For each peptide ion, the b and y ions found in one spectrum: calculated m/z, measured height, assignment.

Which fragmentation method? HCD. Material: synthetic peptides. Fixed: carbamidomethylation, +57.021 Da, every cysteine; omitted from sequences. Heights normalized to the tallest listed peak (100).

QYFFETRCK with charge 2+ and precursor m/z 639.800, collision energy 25
147.11	6	y1
282.65	1	y4++
292.13	49	b2
307.14	11	y2
347.17	2	y5++
420.71	20	y6++
439.20	29	b3
463.24	10	y3
494.24	37	y7++
564.29	42	y4
566.75	23	b8++
575.77	23	y8++
586.27	3	b4
693.33	48	y5
715.31	3	b5
840.40	66	y6
972.46	4	b7
987.47	100	y7
1132.49	4	b8
1150.54	10	y8

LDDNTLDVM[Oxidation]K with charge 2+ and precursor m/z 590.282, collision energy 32
147.11	70	y1
229.12	98	b2
294.15	100	y2
344.15	9	b3
393.22	60	y3
508.24	83	y4
621.33	67	y5
722.38	52	y6
836.42	76	y7
951.45	66	y8
1066.47	65	y9

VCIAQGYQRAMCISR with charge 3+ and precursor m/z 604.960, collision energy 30
175.12	6	y1
260.11	27	b2
373.19	4	b3
592.79	1	y9++
621.30	19	y10++
685.33	24	y11++
720.85	84	y12++
777.39	100	y13++
857.40	38	y14++
893.44	11	y7

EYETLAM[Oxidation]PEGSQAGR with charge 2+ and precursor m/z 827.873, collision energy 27
232.14	6	y2
293.11	8	b2
303.18	3	y3
422.16	5	b3
431.24	2	y4
474.71	2	y9++
523.20	6	b4
566.77	2	y11++
575.29	7	y6
617.30	4	y12++
636.29	4	b5
707.32	9	b6
801.38	100	y8
854.36	5	b7
948.42	29	y9
1019.46	42	y10
1132.54	11	y11
1137.48	2	b10
1233.59	9	y12

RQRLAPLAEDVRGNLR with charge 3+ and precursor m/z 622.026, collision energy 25
175.12	5	y1
285.17	1	b2
288.20	1	y2
357.72	100	y6++
415.24	9	y7++
441.27	1	b3
459.27	1	y4
518.31	3	b9++
575.82	9	b10++
655.86	1	y12++
703.40	1	b12++
712.40	2	y13++
714.44	2	y6
790.46	1	y14++
854.48	6	y15++
1035.61	1	b9
1150.63	13	b10

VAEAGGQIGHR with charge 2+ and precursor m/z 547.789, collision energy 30
171.11	68	b2
175.12	17	y1
300.16	46	b3
312.18	8	y2
362.70	7	y7++
369.20	37	y3
371.19	11	b4
398.21	29	y8++
462.74	51	y9++
482.28	23	y4
498.25	59	y10++
610.34	8	y5
613.29	3	b7
667.36	30	y6
724.38	100	y7
795.42	89	y8
924.46	62	y9
995.50	17	y10

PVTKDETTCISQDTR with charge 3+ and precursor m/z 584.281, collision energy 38
175.12	22	y1
197.13	33	b2
276.17	94	y2
298.18	9	b3
391.19	12	y3
519.25	12	y4
541.30	6	b5
606.28	100	y5
670.34	6	b6
719.37	33	y6
771.39	7	b7
827.39	6	y14++
872.44	5	b8
879.40	22	y7
980.45	10	y8
1032.47	8	b9
1081.49	9	y9
1325.56	6	y11

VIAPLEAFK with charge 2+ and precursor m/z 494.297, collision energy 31
147.11	14	y1
213.16	47	b2
284.20	11	b3
294.18	8	y2
352.70	33	y6++
365.22	7	y3
388.22	8	y7++
494.26	24	y4
607.34	4	y5
704.40	55	y6
775.43	100	y7
888.52	8	y8

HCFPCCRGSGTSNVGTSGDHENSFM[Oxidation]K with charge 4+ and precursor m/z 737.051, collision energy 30
147.11	26	y1
294.15	21	y2
298.10	100	b2
445.17	24	b3
454.70	21	y7++
528.25	8	y4
540.72	6	y9++
584.24	9	y10++
642.29	22	y5
660.76	7	b11++
663.27	18	y12++
704.27	7	b12++
712.81	7	y13++
725.62	8	b20+++
761.29	92	b13++
768.64	7	b21+++
771.33	15	y6
806.65	18	b22+++
810.83	26	b14++
813.35	27	y15++
834.35	41	y23+++
835.66	37	b23+++
839.34	26	b15++
883.37	50	y24+++
884.69	19	b24+++
908.39	8	y7
933.38	6	b17++
936.71	31	y25+++
1019.40	19	b19++
1023.42	7	y8
1080.44	16	y9
1167.47	8	y10
1325.54	20	y12
1326.52	8	b24++

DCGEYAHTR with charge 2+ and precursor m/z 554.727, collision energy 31
175.12	8	y1
242.63	1	y4++
276.06	31	b2
276.17	17	y2
324.17	4	y5++
333.09	13	b3
388.69	1	y6++
413.23	23	y3
417.20	10	y7++
462.13	11	b4
484.26	36	y4
497.21	26	y8++
625.19	2	b5
647.33	54	y5
696.23	2	b6
776.37	18	y6
833.39	100	y7
934.34	1	b8

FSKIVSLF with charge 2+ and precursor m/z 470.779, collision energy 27
166.09	100	y1
235.11	5	b2
279.17	17	y2
363.20	4	b3
388.24	3	b7++
476.29	9	b4
575.36	13	b5
662.39	38	b6
706.45	10	y6
775.47	28	b7
793.48	15	y7

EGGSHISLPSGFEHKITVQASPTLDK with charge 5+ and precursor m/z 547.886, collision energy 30
147.11	13	y1
262.14	20	y2
287.17	27	y5++
330.68	6	y6++
375.22	16	y3
430.23	1	y8++
439.72	4	b9++
468.18	5	b5
476.27	20	y4
573.32	100	y5
590.98	2	y16+++
619.99	8	y17+++
626.32	2	b18+++
652.35	47	y18+++
660.36	36	y6
719.41	7	y13++
731.39	40	y7
781.38	5	b8
783.93	4	y14++
857.46	4	y15++
859.45	13	y8
885.97	7	y16++
929.49	10	y17++
958.52	5	y9
1059.57	9	y10
1172.65	2	y11

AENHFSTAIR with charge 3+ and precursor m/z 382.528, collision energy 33
175.12	57	y1
180.12	1	y3++
201.09	14	b2
226.60	1	b4++
230.65	1	y4++
288.20	23	y2
300.13	1	b5++
315.13	1	b3
343.65	1	b6++
359.24	42	y3
416.23	31	y7++
452.19	6	b4
460.29	37	y4
473.25	7	y8++
537.77	3	y9++
547.32	100	y5
599.26	3	b5
686.29	1	b6
694.39	90	y6
787.34	1	b7
831.45	6	y7

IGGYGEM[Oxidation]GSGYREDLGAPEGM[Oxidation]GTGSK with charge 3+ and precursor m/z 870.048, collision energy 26
147.11	3	y1
171.11	14	b2
228.13	24	b3
234.14	2	y2
291.17	5	y3
391.20	10	b4
440.20	70	y9++
449.24	6	y5
475.72	7	y10++
577.26	5	b6
622.77	2	b12++
653.29	14	y7
687.29	4	b13++
724.30	4	b7
744.81	20	b14++
760.85	9	y15++
782.33	5	y8
801.35	8	b15++
829.86	3	b16++
865.38	21	b17++
879.39	100	y9
914.41	10	y18++
942.92	44	y19++
950.42	9	y10
1007.45	24	y11
1016.44	33	y20++
1080.96	11	y21++
1109.47	57	y22++
1120.53	13	y12
1159.49	6	b23++
1188.00	7	b24++
1191.00	4	y23++
1219.52	11	y24++
1235.56	3	y13
1248.03	30	y25++
1729.75	3	b17